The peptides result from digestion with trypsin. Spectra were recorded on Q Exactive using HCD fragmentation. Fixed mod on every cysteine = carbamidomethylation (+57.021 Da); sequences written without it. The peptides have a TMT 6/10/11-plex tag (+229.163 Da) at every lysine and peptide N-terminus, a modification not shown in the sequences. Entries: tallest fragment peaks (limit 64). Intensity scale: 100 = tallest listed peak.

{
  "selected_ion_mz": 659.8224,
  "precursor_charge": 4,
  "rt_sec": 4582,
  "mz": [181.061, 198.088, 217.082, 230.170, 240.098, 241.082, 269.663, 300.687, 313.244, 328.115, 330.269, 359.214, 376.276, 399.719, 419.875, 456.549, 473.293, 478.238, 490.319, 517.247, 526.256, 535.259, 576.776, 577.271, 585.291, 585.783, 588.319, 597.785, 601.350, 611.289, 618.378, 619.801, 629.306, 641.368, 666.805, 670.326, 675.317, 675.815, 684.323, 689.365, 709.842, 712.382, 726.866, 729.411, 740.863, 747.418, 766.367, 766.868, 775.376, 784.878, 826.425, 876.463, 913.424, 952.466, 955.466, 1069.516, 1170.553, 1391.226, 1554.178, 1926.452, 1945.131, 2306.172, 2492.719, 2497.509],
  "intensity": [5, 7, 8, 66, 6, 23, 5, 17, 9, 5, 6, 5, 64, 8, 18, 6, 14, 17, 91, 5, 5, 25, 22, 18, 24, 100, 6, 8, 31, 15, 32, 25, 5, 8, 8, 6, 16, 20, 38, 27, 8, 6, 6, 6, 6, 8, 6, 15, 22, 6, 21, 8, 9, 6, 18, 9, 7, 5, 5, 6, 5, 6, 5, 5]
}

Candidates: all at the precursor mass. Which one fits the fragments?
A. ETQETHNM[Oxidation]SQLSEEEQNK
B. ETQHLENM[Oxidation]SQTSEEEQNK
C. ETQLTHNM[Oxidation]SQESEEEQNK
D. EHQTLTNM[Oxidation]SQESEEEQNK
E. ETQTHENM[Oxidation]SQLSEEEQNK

Chosen: E (ETQTHENM[Oxidation]SQLSEEEQNK).

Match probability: 90%
Peak labels: 230.17 tag ion; 359.21 b1; 376.28 y1; 473.29 y2-NH3; 478.24 b6^2+; 490.32 y2; 526.26 b7-H2O^2+; 535.26 b7^2+; 588.32 b3; 601.35 y3-NH3; 618.38 y3; 689.37 b4; 729.41 y4-H2O; 747.42 y4; 775.38 y11-H2O^2+; 826.43 b5; 876.46 y5; 955.47 b6; 1069.52 b7